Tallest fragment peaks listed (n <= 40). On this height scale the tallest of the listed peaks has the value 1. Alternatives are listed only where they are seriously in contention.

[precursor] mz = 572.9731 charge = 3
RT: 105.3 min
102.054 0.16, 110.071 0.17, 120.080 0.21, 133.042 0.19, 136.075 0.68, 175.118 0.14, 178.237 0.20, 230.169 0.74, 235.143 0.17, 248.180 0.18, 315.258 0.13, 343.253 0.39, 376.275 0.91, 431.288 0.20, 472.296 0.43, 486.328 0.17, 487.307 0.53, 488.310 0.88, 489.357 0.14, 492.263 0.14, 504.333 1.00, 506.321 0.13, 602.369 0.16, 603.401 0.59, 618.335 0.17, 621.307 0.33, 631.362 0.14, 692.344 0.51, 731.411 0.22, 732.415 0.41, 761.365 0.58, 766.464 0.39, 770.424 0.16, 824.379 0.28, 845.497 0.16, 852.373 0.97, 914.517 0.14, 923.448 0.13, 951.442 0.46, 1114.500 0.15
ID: [+229.1629]-FDEAC[+57.0215]VYVQK[+229.1629] [99%]
Modified residues: a TMT 6/10/11-plex tag on the N-terminus, carbamidomethylation on C5 and a TMT 6/10/11-plex tag on K10 | Elemental formula: C72[13C]8H123N15[15N]2O22S | Calculated monoisotopic mass: 1715.8958 Da | Explained intensity: 60% | Observed mass: 1715.897 Da | Order taken from the database: F1-D2
Peak labels: 102.054: imm E | 120.080: imm F | 133.042: imm C(cam) | 136.075: imm Y | 230.169: intact tag | 376.275: y1 | 487.307: y2-NH3 | 492.263: b2 | 504.333: y2 | 603.401: y3 | 621.307: b3 | 692.344: b4 | 766.464: y4 | 824.379: a5 | 852.373: b5 | 923.448: a6 | 951.442: b6 | 1114.500: b7

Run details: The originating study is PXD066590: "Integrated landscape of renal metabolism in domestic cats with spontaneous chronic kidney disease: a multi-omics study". Organism(s): Felis catus. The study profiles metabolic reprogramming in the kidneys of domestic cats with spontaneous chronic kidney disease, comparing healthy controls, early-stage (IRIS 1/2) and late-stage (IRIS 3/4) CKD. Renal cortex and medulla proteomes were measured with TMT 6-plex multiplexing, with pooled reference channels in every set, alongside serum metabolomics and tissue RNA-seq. Sample conditions: material: kidney cortex. Peptides were produced with trypsin as the protease. The experiment used Orbitrap Fusion Lumos as its mass spectrometer.